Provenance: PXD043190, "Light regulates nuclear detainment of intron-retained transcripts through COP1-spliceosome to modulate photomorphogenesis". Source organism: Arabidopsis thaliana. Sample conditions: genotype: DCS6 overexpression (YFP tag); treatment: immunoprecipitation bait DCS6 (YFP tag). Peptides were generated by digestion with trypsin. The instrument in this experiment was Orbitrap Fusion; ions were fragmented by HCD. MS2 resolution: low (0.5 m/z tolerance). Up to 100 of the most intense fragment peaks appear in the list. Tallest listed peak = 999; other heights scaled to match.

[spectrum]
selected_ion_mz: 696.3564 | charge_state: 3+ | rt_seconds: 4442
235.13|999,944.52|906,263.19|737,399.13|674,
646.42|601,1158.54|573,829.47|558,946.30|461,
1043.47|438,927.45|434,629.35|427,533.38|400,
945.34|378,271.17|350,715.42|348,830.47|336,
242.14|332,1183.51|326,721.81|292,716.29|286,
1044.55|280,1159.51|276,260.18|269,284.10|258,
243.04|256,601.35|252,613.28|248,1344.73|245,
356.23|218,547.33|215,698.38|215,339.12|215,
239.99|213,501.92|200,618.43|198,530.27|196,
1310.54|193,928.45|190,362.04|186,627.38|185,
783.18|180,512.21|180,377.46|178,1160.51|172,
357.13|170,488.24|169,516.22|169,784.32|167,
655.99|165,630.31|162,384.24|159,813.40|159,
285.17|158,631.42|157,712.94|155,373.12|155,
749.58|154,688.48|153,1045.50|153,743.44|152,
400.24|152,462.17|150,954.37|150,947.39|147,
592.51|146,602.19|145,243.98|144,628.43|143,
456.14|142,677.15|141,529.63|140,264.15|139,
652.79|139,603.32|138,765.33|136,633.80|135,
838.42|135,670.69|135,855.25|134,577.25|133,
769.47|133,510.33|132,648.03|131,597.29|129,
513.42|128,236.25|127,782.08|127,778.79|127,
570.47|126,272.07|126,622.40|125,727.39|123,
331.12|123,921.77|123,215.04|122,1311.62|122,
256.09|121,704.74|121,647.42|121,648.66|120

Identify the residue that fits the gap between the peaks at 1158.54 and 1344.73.
A gap of 186.19 fits tryptophan (W), residue mass 186.08.

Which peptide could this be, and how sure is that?
VYVGNLPWDVDNGRLEQL
Confidence in the match: near certain, 99%
Could also be: none

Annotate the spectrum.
{"a2": 235.13, "y2-H2O": 242.14, "y2": 260.18, "b2": 263.19, "b5-NH3": 516.22, "b5": 533.38, "a6": 618.43, "b6-NH3 or b11^2": 629.35, "b6": 646.42, "b6 iso1": 647.42, "y6-NH3": 698.38, "y6": 715.42, "b7": 743.44, "y7": 829.47, "y7 iso1": 830.47, "y8-NH3": 927.45, "y8-NH3 iso1": 928.45, "y8": 944.52, "y8 iso1": 945.34, "y9": 1043.47, "y10": 1158.54, "y10 iso1": 1159.51, "y11": 1344.73}

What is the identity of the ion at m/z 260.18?
m/z 260.18 is labelled y2, which refers to the last 2 residues (QL), charge 1+.

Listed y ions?
y2, y6, y7, y8, y9, y10 and y11.

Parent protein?
31 kDa ribonucleoprotein, chloroplastic (CP31A, Q04836), residues 246 to 263; it is shared, with other genes numbering 3.

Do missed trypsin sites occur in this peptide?
1 skipped, after R14.